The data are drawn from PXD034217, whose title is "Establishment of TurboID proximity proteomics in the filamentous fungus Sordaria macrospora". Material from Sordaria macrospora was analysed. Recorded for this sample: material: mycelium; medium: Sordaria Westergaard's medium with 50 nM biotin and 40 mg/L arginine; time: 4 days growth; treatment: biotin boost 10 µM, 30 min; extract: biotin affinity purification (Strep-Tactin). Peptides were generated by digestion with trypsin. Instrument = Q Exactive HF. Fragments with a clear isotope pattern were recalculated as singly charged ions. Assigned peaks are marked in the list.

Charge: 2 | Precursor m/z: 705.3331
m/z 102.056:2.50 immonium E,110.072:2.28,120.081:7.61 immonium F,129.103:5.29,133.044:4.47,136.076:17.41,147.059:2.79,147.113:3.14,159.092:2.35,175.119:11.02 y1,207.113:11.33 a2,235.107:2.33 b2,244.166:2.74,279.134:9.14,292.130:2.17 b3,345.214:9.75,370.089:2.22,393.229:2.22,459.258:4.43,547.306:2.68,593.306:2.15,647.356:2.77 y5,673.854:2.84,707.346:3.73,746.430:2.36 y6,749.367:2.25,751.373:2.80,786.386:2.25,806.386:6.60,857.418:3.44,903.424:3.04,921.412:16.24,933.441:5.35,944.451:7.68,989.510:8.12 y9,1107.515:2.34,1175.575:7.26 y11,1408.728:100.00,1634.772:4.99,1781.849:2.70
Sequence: SFGEGGEVMLVER
Assignment confidence: 99%
Modifications: none; Molecular formula: C60H96N16O21S; Monoisotopic mass: 1408.6657 Da; Precursor mass error: -9.9 ppm; Share of listed intensity explained: 19%; Species: Sordaria macrospora; Precursor neutral mass: 1408.652 Da